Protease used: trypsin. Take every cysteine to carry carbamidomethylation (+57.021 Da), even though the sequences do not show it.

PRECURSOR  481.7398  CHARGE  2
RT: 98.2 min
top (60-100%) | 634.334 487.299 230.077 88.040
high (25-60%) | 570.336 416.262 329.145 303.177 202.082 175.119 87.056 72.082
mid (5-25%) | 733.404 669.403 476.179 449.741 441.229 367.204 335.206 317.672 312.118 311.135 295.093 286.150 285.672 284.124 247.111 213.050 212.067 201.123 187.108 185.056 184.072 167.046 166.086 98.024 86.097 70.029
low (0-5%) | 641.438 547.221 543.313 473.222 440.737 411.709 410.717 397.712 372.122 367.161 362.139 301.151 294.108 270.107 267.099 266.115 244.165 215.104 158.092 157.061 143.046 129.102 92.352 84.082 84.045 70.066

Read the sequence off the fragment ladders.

The precursor at m/z 481.7398 with charge 2+ has a neutral mass of 961.465 Da.

y ladder (C-terminus first), start = water + proton (19.018):
y1 175.119: +156.101 = R
y2 303.177: +128.058 = Q
y3 416.262: +113.085 = L/I
y4 487.299: +71.037 = A
y5 634.334: +147.035 = M(+15.99)
y6 733.404: +99.070 = V
MH+ minus the last y ion: 229.07 = a gap that may be D + N (this step gives no order)

b series, read from the N-terminus, starting from a proton (1.007):
b2 230.077: +229.070 = a gap that may be D + N (this step gives no order)
b3 329.145: +99.068 = V
b4 476.179: +147.034 = M(+15.99)
b5 547.221: +71.042 = A
Gap from the last b ion to MH+ - H2O: 397.24 = an unread stretch

Reading, N- to C-terminus: <229.070>VM(ox)ALQR (unresolved stretches are given as masses). L = Leu or Ile.

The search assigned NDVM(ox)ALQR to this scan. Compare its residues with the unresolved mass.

ND weighs 229.070, for the gap of 229.070.
The peptide's calculated mass is 961.465 Da.

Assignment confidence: 99%
Peak labels:
72.082 V immonium
84.045 Q-NH3 immonium
86.097 L/I immonium
87.056 a1
88.040 D immonium
158.092 y1-NH3
175.119 y1
187.108 int(DV-CO)
202.082 a2
212.067 b2-H2O
213.050 b2-NH3
215.104 int(DV)
230.077 b2
247.111 int(VM(ox))
285.672 y5-CH4SO++
286.150 y2-NH3
301.151 a3
303.177 y2
311.135 b3-H2O
312.118 b3-NH3
317.672 y5++
329.145 b3
335.206 y6-CH4SO++
362.139 int(DVM(ox))
367.204 y6++
416.262 y3
449.741 precursor-CH4SO++
473.222 precursor-NH3++
476.179 b4
487.299 y4
547.221 b5
570.336 y5-CH4SO
634.334 y5
669.403 y6-CH4SO
733.404 y6